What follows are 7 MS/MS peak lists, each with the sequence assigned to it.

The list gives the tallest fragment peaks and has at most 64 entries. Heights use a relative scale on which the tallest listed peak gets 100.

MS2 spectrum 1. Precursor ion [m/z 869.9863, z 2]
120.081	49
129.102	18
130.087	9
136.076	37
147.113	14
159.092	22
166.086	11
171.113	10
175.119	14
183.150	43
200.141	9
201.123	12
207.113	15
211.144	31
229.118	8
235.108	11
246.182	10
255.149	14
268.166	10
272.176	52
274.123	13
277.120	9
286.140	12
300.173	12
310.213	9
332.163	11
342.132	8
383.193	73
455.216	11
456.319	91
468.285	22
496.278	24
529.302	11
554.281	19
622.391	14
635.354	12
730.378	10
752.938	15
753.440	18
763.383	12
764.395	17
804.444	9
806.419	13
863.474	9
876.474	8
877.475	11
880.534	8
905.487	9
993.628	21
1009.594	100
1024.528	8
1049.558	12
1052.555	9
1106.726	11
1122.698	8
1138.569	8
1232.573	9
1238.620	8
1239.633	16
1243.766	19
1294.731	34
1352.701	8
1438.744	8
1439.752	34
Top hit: AYPLGDIPEDLVPLVK
Match probability: 0.99
Not ruled out: -
Formula: C82H131N17O24
Peak labels: y1 (147.113) | y2 (246.182) | y4 (456.319) | y9 (1009.594) | y12 (1294.731) | y14 2+ (752.938) | b2 (235.108) | b3 (332.163) | b7 (730.378) | y1-H2O (129.102) | y1-NH3 (130.087) | a2 (207.113) | PLG internal (268.166) | LGD internal (286.140) | LVP internal (310.213) | PED internal (342.132) | PLGD internal (383.193) | DIPE internal (455.216) | PLGDI internal (496.278) | PEDLV internal (554.281) | Imm-Y (136.076) | y14 2+ 13C (753.440)

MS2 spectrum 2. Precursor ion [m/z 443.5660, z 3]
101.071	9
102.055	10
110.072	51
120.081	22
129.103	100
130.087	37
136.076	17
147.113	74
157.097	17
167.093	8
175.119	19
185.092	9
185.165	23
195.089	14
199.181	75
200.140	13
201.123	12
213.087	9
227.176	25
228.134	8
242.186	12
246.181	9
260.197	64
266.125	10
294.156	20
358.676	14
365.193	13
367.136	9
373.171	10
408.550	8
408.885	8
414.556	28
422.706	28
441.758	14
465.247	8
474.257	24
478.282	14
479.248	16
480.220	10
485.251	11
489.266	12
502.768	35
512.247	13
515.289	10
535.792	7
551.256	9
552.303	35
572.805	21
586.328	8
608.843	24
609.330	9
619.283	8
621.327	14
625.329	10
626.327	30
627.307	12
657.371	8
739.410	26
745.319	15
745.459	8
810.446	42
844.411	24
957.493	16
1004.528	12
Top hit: SPDFHEEIKVK
Match probability: 0.99
Not ruled out: -
Formula: C60H93N15O19
Peak labels: y1 (147.113) | y2 (246.181) | y6 (745.459) | y7 2+ (441.758) | y8 2+ (515.289) | y9 2+ (572.805) | y10 2+ (621.327) | y10 3+ (414.556) | b2 (185.092) | y1-H2O (129.103) | y1-NH3 (130.087) | a2 (157.097) | Imm-E (102.055) | Imm-H (110.072) | Imm-F (120.081)

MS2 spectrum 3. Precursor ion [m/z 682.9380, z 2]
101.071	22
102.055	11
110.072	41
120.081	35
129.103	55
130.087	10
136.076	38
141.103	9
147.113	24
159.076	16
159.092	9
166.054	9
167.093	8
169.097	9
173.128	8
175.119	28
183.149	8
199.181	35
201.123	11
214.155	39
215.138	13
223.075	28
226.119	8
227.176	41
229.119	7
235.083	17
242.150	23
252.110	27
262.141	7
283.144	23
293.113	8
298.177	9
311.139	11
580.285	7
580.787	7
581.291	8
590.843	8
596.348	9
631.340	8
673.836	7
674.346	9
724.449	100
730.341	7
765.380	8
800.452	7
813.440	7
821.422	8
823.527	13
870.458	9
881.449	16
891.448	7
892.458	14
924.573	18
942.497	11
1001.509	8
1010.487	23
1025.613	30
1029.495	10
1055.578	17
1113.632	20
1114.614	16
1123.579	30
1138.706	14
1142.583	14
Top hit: ILITTVPPNLRK
Match probability: 0.99
Not ruled out: -
Formula: C63H113N17O16
Peak labels: y1 (147.113) | y6 (724.449) | y7 (823.527) | y8 (924.573) | y9 (1025.613) | y10 (1138.706) | b2 (227.176) | y1-H2O (129.103) | y1-NH3 (130.087) | a2 (199.181) | TVP internal (298.177)

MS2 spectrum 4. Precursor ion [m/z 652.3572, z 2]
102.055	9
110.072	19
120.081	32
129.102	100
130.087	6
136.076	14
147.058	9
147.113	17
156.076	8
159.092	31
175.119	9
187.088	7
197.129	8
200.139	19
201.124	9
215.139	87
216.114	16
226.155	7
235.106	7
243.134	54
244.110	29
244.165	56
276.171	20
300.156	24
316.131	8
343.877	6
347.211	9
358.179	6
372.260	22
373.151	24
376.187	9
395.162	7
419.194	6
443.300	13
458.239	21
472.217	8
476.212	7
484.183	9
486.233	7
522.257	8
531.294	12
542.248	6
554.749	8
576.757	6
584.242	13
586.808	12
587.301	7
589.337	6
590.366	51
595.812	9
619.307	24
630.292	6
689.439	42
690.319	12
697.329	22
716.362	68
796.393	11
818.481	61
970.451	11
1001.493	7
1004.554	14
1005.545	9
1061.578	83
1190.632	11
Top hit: LEGWEVFAKPK
Match probability: 0.99
Not ruled out: -
Formula: C63H94N14O16
Peak labels: y1 (147.113) | y2 (244.165) | y3 (372.260) | y4 (443.300) | y5 (590.366) | y6 (689.439) | y7 (818.481) | y8 (1004.554) | y9 (1061.578) | y9 2+ (531.294) | y10 (1190.632) | y10 2+ (595.812) | b2 (243.134) | b3 (300.156) | b4 (486.233) | y1-H2O (129.102) | y1-NH3 (130.087) | y2-H2O (226.155) | y10-H2O 2+ (586.808) | y10-NH3 2+ (587.301) | b9-NH3 2+ (522.257) | a2 (215.139) | a4 (458.239) | AK internal (200.139) | GW-CO internal (216.114) | GW internal (244.110) | WE internal (316.131) | FAK internal (347.211) | EVF-H2O internal (358.179) | EGW internal (373.151) | EVF internal (376.187) | GWEV internal (472.217) | Imm-E (102.055) | Imm-F (120.081) | Imm-W (159.092)

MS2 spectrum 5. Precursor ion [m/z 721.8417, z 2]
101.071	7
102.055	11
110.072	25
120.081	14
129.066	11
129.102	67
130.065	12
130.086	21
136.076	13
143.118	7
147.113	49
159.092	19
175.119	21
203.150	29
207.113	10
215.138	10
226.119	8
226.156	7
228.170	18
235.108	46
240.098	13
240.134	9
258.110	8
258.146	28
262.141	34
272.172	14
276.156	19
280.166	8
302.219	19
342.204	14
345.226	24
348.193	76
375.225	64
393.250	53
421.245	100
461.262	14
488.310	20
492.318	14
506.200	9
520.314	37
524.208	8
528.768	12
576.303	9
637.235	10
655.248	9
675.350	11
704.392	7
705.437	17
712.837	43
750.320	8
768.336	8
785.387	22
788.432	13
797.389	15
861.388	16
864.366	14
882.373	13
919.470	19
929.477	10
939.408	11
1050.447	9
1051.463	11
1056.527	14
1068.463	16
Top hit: EQEHMINWVEK
Match probability: 0.99
Not ruled out: -
Formula: C63H95N17O20S
Peak labels: y1 (147.113) | y2 (276.156) | y3 (375.225) | y5 (675.350) | y6 (788.432) | y7 (919.470) | y8 (1056.527) | y8 2+ (528.768) | b2 (258.110) | b4 (524.208) | b5 (655.248) | b6 (768.336) | b7 (882.373) | b8 (1068.463) | y1-H2O (129.102) | y1-NH3 (130.086) | y2-H2O (258.146) | b2-H2O (240.098) | b4-H2O (506.200) | b5-H2O (637.235) | b6-H2O (750.320) | b7-H2O (864.366) | b8-H2O (1050.447) | a1 (102.055) | prec-H2O 2+ (712.837) | Imm-Q (101.071) | Imm-H (110.072) | Imm-W (159.092)

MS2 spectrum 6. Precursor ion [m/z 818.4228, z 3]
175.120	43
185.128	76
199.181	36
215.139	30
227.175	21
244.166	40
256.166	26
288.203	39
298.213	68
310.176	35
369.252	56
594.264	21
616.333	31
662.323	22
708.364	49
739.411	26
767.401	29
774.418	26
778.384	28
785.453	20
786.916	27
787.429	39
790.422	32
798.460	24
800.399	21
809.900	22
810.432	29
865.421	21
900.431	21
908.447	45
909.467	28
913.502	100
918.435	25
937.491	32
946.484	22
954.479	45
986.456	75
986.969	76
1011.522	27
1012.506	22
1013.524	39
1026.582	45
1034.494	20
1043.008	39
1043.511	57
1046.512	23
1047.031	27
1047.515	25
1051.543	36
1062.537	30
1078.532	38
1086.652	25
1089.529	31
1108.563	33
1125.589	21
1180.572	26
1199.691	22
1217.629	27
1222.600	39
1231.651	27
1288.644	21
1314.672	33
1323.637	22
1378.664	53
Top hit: LAIALGDAVNHPTPM(+15.99)AAAANEVYK
Match probability: 0.90
Not ruled out: -
Formula: C108H173N29O34S
Peak labels: y2 (310.176) | y11 (1180.572) | y13 (1378.664) | y17 2+ (900.431) | y19 2+ (986.456) | y20 2+ (1043.008) | y21 2+ (1078.532) | b2 (185.128) | b3 (298.213) | b4 (369.252) | y13-CH4SO (1314.672) | y20-NH3 2+ (1034.494) | AIA internal (256.166) | y20 2+ 13C (1043.511)

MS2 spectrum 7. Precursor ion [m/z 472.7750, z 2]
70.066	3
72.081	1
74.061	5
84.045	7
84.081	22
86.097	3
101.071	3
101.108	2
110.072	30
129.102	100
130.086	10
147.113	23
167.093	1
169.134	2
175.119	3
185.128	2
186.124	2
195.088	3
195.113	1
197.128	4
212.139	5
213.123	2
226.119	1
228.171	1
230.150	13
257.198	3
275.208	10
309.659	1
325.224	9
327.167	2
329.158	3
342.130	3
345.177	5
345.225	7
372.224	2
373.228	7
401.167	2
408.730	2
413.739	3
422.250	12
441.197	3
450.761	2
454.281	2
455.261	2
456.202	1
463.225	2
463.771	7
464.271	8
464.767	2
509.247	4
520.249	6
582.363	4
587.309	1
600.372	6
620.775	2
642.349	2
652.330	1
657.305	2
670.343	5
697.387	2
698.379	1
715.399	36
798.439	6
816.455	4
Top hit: TKDEPVKK
Match probability: 0.99
Not ruled out: -
Formula: C41H73N11O14
Peak labels: y1 (147.113) | y2 (275.208) | y5 (600.372) | y6 (715.399) | y7 2+ (422.250) | b2 (230.150) | b3 (345.177) | b6 (670.343) | b7 (798.439) | y1-H2O (129.102) | y1-NH3 (130.086) | y2-H2O (257.198) | y5-H2O (582.363) | y6-H2O (697.387) | y6-NH3 (698.379) | y7-NH3 2+ (413.739) | b2-H2O (212.139) | b2-NH3 (213.123) | b3-H2O (327.167) | b6-H2O (652.330) | a1 (74.061) | a6 (642.349) | prec-H2O 2+ (463.771) | PVK internal (325.224) | DEP internal (342.130) | DEPV internal (441.197) | Imm-P (70.066) | Imm-V (72.081) | Imm-E-H2O (84.045) | Imm-K-NH3 (84.081) | Imm-K (101.108)

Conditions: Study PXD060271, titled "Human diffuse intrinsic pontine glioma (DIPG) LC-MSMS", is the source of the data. Sample species: Homo sapiens. The study examines how H3.3K27M oncohistones drive CREB5/ID1 expression to sustain stem-like states in diffuse intrinsic pontine glioma (DIPG) cells, and how CREB5 works with the chromatin remodeler BRG1. This dataset is an anti-Flag immunoprecipitation mass spectrometry experiment in DIPG cells, comparing a Flag-tagged bait with an empty vector control. Sample conditions: material: cells; extract: anti-Flag immunoprecipitation. Protein cleavage by trypsin. Instrument = Q Exactive HF; fragmentation = HCD.